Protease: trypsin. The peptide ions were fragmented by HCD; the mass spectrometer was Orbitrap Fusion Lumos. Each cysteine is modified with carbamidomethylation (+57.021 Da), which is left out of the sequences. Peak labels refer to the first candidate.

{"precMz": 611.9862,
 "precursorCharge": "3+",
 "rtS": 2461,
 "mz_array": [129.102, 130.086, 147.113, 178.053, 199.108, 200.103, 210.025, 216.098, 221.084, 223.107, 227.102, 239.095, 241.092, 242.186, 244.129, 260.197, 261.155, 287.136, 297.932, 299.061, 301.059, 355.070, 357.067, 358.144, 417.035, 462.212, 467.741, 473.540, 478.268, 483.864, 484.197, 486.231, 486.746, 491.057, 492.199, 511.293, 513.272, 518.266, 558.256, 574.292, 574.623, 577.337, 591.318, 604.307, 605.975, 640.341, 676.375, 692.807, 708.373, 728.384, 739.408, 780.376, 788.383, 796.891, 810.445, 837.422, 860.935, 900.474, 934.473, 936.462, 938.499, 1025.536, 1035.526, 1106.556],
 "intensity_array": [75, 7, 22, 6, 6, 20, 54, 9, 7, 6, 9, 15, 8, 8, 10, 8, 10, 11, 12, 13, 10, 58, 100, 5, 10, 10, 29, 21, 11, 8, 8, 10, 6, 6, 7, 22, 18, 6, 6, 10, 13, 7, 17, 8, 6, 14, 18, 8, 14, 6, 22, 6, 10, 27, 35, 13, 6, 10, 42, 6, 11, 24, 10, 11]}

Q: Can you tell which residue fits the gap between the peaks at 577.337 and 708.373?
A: The distance between the peaks is 131.036, which fits the residue mass of methionine (M), 131.040.

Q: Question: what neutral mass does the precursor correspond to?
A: Subtract 1.00728 from the m/z and multiply the result by 3: 1832.937 Da.

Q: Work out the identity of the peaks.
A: [(147.113, "y1 +K"), (260.197, "y2 +L"), (478.268, "y4 +SM"), (577.337, "y5 +V"), (708.373, "y6 +M"), (837.422, "y7 +E"), (934.473, "y8 +P"), (467.741, "y8^2+"), (1035.526, "y9 +T"), (518.266, "y9^2+"), (1106.556, "y10 +A"), (796.891, "y14^2+"), (860.935, "y15^2+ +K"), (574.292, "y15^3+"), (242.186, "b2 +LK"), (728.384, "b6"), (900.474, "b8 +AT"), (129.102, "y1-H2O"), (130.086, "y1-NH3"), (788.383, "y14-NH3^2+"), (605.975, "precursor-H2O^3+"), (358.144, "internal PEM"), (574.623, "y15^3+ iso1")]

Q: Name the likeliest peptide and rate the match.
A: LKDQDKATPEMVSMLK - 99%